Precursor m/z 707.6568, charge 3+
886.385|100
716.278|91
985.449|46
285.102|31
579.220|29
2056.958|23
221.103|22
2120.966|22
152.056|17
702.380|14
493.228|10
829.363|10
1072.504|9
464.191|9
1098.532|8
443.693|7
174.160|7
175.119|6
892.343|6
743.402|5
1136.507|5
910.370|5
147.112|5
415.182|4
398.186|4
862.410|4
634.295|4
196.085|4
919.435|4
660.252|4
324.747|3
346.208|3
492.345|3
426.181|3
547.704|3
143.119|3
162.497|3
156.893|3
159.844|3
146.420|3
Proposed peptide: M[Oxidation]HLM[Oxidation]DYSLLVGIHDC[Carbamidomethyl]ER
Estimated confidence: 0.98
Modified residues: oxidation on M1, oxidation on M4 and carbamidomethylation on C15
Calculated monoisotopic mass: 2119.9489 Da
Backbone bonds with an ion: 11 of 16
Protein: 1-phosphatidylinositol-5-phosphate 4-kinase (ppk-2, Q9BL73)
Location: 266-282
Organism: Caenorhabditis elegans
Order not shown by the fragments: M1-H2, M4-D5, Y6-L8, C15-E16
What each peak is: {"y1": 175.119, "b2-CH4SO": 221.103, "b2": 285.102, "b3": 398.186, "y6^2": 415.182, "y7^2": 443.693, "y3": 464.191, "y8^2": 493.228, "y4": 579.220, "b5": 660.252, "y5": 716.278, "y6": 829.363, "y7": 886.385, "b7-H2O": 892.343, "y8": 985.449, "y9": 1098.532, "b9": 1136.507, "p": 2120.966}

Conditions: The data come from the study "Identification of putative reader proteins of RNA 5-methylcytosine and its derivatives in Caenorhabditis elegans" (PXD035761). Origin (species): Caenorhabditis elegans. Experimental condition: material: whole worm lysate, RNA bait pulldown; time: gravid adult; medium: NGM plates with E. coli HB101. Proteolysis: trypsin. Instrument = Q Exactive. Note that fragments of known charge are reported as if singly charged.